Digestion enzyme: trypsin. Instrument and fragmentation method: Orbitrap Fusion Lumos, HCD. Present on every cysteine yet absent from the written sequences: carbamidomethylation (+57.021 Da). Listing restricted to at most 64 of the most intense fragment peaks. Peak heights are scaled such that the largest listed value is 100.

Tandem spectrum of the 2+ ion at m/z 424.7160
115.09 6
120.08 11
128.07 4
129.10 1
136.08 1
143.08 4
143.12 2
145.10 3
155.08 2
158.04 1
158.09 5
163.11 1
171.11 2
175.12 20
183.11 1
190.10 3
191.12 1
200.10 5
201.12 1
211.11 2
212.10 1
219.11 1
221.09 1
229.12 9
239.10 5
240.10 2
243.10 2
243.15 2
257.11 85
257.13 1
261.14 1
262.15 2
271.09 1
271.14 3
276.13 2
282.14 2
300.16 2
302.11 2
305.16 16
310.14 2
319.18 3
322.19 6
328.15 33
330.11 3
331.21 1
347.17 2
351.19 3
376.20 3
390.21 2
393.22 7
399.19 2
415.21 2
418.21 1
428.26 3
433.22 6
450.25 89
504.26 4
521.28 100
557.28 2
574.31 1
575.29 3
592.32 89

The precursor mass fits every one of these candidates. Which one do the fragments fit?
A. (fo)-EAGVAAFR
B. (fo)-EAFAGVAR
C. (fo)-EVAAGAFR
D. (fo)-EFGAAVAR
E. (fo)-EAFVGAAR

(fo)-EVAAGAFR, option C.

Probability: 90%
Labelled peaks: 115.09 (int AA-CO); 120.08 (imm(F)); 143.08 (int AA); 143.12 (int VA-CO); 158.04 (b1); 158.09 (y1-NH3); 171.11 (int VA); 175.12 (y1); 191.12 (int AF-CO); 200.10 (int AAG); 219.11 (int AF); 229.12 (a2); 239.10 (b2-H2O); 257.11 (b2); 261.14 (y5++); 271.14 (int AAGA); 276.13 (int GAF); 300.16 (a3); 305.16 (y2-NH3); 310.14 (b3-H2O); 322.19 (y2); 328.15 (b3); 347.17 (int AGAF); 376.20 (y3-NH3); 393.22 (y3); 399.19 (b4); 433.22 (y4-NH3); 450.25 (y4); 504.26 (y5-NH3); 521.28 (y5); 575.29 (y6-NH3); 592.32 (y6)